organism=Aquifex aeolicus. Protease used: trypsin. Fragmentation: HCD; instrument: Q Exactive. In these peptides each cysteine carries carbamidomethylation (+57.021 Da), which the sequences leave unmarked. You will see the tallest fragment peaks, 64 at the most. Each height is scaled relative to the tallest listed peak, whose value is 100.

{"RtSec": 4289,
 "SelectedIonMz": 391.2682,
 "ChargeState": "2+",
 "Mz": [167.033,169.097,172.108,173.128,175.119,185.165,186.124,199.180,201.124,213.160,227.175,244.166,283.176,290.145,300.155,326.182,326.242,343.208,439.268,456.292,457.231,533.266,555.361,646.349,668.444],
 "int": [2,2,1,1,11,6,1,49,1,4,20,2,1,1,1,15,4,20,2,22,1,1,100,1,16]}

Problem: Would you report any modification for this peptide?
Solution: Modifications to report: none.

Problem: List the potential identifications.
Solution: IIVLPAR
Probability: 0.99

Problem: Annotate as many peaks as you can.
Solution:
175.119,y1 +R
343.208,y3 +PA
456.292,y4 +L
555.361,y5 +V
668.444,y6 +I
227.175,b2 +II
326.242,b3 +V
326.182,y3-NH3
439.268,y4-NH3
199.180,a2
169.097,int PA
185.165,int IV-CO
213.160,int IV

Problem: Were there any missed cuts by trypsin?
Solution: Missed sites: 0.

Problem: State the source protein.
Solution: Small ribosomal subunit protein uS5 (rpsE, O67563), residues 111 to 117.